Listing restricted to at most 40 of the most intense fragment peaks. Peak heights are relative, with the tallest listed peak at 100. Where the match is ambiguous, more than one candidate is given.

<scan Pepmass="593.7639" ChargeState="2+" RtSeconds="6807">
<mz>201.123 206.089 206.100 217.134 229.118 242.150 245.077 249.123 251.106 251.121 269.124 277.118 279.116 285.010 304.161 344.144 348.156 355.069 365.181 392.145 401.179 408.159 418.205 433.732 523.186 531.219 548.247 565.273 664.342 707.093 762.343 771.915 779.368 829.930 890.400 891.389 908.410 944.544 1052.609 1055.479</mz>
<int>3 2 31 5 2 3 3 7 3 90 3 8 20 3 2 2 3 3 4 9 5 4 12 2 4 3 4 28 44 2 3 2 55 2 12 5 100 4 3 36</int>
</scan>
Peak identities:
ion	m/z
y2 +ER	304.161
y3 +N	418.205
y4 +F	565.273
y5 +V	664.342
y6 +D	779.368
y7 +E	908.410
y8 +F	1055.479
b2 +MF	279.116
b3 +E	408.159
b4 +D	523.186
y3-NH3	401.179
y4-NH3	548.247
y6-NH3	762.343
y7-H2O	890.400
y7-NH3	891.389
a2	251.121
int. ED	245.077
int. FE-CO	249.123
int. FE	277.118
int. EDV	344.144
int. FED	392.145
Top candidate: MFEDVFNER [almost certain]
Calculated mass: 1185.5125 Da
Precursor mass error: +0.7 ppm
Share of listed intensity explained: 84%
Protein: Heat shock protein, Hsp20 family (CT1970, Q8KB28)
Precursor neutral mass: 1185.513 Da
Order not shown by the fragments: E8-R9

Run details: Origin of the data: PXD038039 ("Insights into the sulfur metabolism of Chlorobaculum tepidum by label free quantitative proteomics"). Taxon: Chlorobaculum tepidum TLS. Sample conditions: material: whole cell lysate; time: 40 hours post incubation. The digest was prepared with trypsin. Fragmentation mode: HCD.